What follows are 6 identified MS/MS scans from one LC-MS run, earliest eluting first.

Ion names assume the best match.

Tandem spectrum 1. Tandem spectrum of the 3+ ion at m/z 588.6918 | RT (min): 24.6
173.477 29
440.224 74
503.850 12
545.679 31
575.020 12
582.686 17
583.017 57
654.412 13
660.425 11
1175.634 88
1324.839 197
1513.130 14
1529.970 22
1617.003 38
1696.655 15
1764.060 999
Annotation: 440.224 b4, 582.686 precursor-H2O+++, 583.017 precursor-NH3+++, 654.412 y11-NH3++, 660.425 b11++, 1324.839 y11, 1529.970 b13, 1617.003 b14, 1764.060 precursor
Putative peptide: APRDVRVRKIKPLSE
Confidence in the match: high
Lower-ranked matches: -
PTMs: none
Protein match: B-cell receptor CD22 (CD22, P20273)
Location: 504-518
Protein's organism: Homo sapiens
Measured neutral mass: 1763.054 Da
Residues whose order the peaks leave open: A1-D4, V5-K11, P12-L13

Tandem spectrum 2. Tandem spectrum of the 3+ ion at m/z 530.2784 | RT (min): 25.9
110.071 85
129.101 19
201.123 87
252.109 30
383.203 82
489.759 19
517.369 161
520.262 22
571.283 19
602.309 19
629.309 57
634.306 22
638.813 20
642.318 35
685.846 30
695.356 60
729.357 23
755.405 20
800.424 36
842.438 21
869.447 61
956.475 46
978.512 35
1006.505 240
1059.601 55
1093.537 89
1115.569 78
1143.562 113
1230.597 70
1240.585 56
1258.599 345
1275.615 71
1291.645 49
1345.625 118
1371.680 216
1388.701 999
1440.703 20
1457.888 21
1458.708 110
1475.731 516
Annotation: 110.071 immonium H, 201.123 b2, 252.109 int NH, 383.203 y3, 520.262 y4, 571.283 int PSRTE, 634.306 y5, 642.318 int PSRTEA, 685.846 y12-H2O++, 842.438 b8, 1291.645 y11, 1371.680 y12-NH3, 1388.701 y12, 1440.703 b13-NH3, 1458.708 y13-NH3, 1475.731 y13
Putative peptide: ISPSRTEALNHHNL
Confidence in the match: very high
Lower-ranked matches: -
PTMs: none
Measured neutral mass: 1587.813 Da
Residues whose order the peaks leave open: S4-A8, H12-L14

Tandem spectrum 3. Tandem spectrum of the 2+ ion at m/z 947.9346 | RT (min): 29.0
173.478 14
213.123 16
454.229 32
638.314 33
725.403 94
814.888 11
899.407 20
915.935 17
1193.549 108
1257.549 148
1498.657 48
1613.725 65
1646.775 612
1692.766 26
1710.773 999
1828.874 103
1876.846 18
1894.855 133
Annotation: 213.123 y2, 454.229 int PPSTA, 638.314 b7, 899.407 y19++, 915.935 precursor-CH4SO++, 1193.549 y13-CH4SO, 1257.549 y13, 1498.657 y16-H2O, 1613.725 y17, 1646.775 y18-CH4SO, 1692.766 y18-H2O, 1710.773 y18, 1894.855 precursor
Putative peptide: PSPPSTAPGGSGAGEERM[Oxidation]PP
Confidence in the match: high
Lower-ranked matches: -
PTMs: oxidation on M18
Protein match: Interleukin-2 receptor subunit beta (IL2RB, P14784)
Location: 438-457
Protein's organism: Homo sapiens
Measured neutral mass: 1893.855 Da
Residues whose order the peaks leave open: P4-A7, P8-M18

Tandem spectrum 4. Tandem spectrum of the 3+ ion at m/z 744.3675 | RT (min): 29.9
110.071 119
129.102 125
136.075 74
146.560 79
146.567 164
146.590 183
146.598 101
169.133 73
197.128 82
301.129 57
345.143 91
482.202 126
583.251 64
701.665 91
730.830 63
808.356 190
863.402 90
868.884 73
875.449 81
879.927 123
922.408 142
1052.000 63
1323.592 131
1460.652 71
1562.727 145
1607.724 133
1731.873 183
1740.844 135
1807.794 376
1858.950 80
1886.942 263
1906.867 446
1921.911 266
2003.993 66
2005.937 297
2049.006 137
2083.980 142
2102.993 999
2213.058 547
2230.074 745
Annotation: 110.071 immonium H, 136.075 immonium Y, 169.133 int PV-CO, 197.128 int PV, 301.129 int HY, 345.143 y2, 482.202 y3, 583.251 y4, 701.665 y18+++, 730.830 y12++, 808.356 y6, 868.884 y14++, 875.449 b16++, 922.408 y7, 1052.000 y18++, 1323.592 y11, 1460.652 y12, 1607.724 y13, 1731.873 b16-H2O, 1807.794 y15, 1858.950 a17, 1886.942 b17, 1906.867 y16, 2005.937 y17, 2102.993 y18
Putative peptide: KPVVAEFHGTKDNPQTHYY
Confidence in the match: very high
Lower-ranked matches: -
PTMs: none
Protein match: Serotransferrin (TF, Q29443)
Location: 96-114
Protein's organism: Bos taurus
Measured neutral mass: 2230.081 Da
Residues whose order the peaks leave open: G9-D12, P14-Q15

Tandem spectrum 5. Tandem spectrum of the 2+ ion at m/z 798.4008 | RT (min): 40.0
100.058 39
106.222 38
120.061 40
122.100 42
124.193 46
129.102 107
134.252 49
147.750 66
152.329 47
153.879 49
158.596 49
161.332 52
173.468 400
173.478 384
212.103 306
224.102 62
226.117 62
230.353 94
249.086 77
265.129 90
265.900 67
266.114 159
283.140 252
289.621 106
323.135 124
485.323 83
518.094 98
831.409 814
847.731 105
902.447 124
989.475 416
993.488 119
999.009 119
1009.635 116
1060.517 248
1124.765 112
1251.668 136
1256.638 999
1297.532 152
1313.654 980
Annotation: 212.103 b2, 226.117 int PAG, 265.129 b3-H2O, 266.114 b3-NH3, 283.140 b3, 323.135 b4-NH3, 831.409 y7, 902.447 y8, 989.475 y9, 1060.517 y10, 1256.638 y12, 1313.654 y13
Putative peptide: NPAGPVASAPELESKE
Confidence in the match: high
Lower-ranked matches: -
PTMs: none
Protein match: Neutral amino acid transporter A (SLC1A4, P43007)
Location: 514-529
Protein's organism: Homo sapiens
Measured neutral mass: 1594.787 Da
Residues whose order the peaks leave open: N1-P2, P5-V6, P10-E16

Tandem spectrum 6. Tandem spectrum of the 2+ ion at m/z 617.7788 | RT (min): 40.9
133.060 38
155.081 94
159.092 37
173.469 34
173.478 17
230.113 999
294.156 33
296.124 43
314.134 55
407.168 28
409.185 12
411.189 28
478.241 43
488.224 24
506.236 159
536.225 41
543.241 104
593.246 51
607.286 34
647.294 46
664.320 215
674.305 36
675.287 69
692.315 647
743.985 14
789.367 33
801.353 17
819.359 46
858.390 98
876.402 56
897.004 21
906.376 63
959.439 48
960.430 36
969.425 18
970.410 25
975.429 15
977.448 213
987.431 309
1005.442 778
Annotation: 133.060 y2, 155.081 int PG, 159.092 immonium W, 230.113 y3, 294.156 int HGV, 296.124 int PSE-H2O, 314.134 int PSE, 407.168 int PDHG, 409.185 int DHGV, 411.189 int PSEP, 506.236 int PDHGV, 536.225 b4, 543.241 y6, 593.246 b5, 664.320 a6, 674.305 b6-H2O, 692.315 b6, 789.367 b7, 858.390 b8-H2O, 876.402 b8, 977.448 a9, 987.431 b9-H2O, 1005.442 b9
Putative peptide: WPDHGVPSEPGG
Confidence in the match: very high
Lower-ranked matches: -
PTMs: none
Protein match: Tyrosine-protein phosphatase non-receptor type 6 (PTPN6, P29350)
Location: 417-428
Protein's organism: Homo sapiens
Measured neutral mass: 1233.543 Da
Residues whose order the peaks leave open: W1-H4

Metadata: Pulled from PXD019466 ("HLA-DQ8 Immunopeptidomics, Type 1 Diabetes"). Derived from Homo sapiens. Sample details: material: B lymphoblastoid cells (EBV-transformed), HLA-DQ8 immunopurified peptides; extract: anti-HLA-DQ immunoaffinity, acid elution. These are peptides measured without any protease digest. Source instrument: Orbitrap Fusion.